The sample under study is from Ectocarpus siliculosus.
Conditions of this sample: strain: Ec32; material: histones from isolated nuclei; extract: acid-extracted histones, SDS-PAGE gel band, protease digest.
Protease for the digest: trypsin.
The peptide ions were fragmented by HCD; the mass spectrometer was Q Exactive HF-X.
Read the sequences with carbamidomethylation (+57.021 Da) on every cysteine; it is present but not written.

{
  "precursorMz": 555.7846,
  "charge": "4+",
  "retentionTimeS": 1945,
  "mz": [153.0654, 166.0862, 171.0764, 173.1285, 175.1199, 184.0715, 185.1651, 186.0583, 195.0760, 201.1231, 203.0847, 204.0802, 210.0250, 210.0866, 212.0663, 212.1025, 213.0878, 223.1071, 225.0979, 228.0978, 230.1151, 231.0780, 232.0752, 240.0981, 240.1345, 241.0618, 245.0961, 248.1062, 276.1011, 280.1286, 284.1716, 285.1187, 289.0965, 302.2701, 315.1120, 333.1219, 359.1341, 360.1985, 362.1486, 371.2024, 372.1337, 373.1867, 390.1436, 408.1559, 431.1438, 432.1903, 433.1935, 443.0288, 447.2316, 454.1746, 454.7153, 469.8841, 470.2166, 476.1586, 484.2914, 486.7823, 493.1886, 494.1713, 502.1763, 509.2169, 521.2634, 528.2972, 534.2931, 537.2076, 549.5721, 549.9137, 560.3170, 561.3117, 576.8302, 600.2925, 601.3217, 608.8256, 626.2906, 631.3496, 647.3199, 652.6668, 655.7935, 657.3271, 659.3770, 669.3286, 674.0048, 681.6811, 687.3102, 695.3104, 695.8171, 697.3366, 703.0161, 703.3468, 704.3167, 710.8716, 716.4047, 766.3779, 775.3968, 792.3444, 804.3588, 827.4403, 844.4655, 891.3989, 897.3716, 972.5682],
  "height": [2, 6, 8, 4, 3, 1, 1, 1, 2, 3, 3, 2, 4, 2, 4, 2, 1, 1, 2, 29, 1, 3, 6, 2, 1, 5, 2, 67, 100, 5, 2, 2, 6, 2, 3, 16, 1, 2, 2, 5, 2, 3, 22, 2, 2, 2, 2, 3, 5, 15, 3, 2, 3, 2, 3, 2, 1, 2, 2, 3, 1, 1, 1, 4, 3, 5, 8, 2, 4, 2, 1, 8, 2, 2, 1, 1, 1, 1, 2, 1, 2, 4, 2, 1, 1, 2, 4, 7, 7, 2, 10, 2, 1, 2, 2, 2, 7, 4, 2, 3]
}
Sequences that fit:
1) ISGGNDKQGFPM(+15.99)KQGVLSANR	0.90
Monoisotopic mass: 2219.1117 Da | Intensity explained: 15% | Cleavages seen: 12 of 20 | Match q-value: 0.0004 | From protein: 40S ribosomal protein S6 (Esi_0861_0003, D7G827) | Species: Ectocarpus siliculosus | Neutral mass: 2219.109 Da | Order not shown by the fragments: G3-Q8, G9-F10, P11-M12, A19-N20
Ion assignments:
716.40,y7
560.32,y5
608.83,y11(2+)
844.47,y8
703.35,y20(3+) iso1
447.23,y4
173.13,a2
703.02,y20(3+)
576.83,y11-CH4SO(2+)
175.12,y1
201.12,b2
674.00,y19(3+)
710.87,y13(2+)
486.78,y9(2+)
659.38,y6
827.44,y8-NH3
360.20,y3
240.13,b3-H2O